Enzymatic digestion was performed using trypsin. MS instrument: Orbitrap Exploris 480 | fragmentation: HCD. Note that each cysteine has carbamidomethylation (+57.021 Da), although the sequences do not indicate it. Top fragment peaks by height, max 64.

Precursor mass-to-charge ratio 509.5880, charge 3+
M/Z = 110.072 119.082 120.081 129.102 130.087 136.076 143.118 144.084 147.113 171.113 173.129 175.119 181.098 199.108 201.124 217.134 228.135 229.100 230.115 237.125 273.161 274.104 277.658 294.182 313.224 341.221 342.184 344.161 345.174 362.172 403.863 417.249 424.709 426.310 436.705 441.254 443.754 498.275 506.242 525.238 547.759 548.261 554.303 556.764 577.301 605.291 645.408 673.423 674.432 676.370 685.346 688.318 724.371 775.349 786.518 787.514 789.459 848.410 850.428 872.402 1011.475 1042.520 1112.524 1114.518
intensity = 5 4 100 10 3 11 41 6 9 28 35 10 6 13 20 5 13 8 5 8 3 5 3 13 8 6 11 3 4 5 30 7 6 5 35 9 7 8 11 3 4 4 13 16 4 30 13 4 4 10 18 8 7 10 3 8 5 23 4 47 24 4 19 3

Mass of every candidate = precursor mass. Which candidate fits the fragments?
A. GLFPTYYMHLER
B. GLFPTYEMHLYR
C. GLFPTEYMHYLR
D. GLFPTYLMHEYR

A (GLFPTYYMHLER).

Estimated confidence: almost certain, 99%
Peak assignments: 175.119 [y1], 417.249 [y3], 554.303 [y4], 277.658 [y4^2], 685.346 [y5], 848.410 [y6], 424.709 [y6^2], 1011.475 [y7], 506.242 [y7^2], 1112.524 [y8], 556.764 [y8^2], 605.291 [y9^2], 403.863 [y9^3], 171.113 [b2], 547.759 [y8-H2O^2], 498.275 [b5-H2O], 143.118 [a2], 181.098 [PT-H2O internal], 199.108 [PT internal], 344.161 [PTY-H2O internal], 362.172 [PTY internal], 525.238 [PTYY internal], 110.072 [imm(H)], 120.081 [imm(F)], 136.076 [imm(Y)], 548.261 [y8-H2O^2 isotope]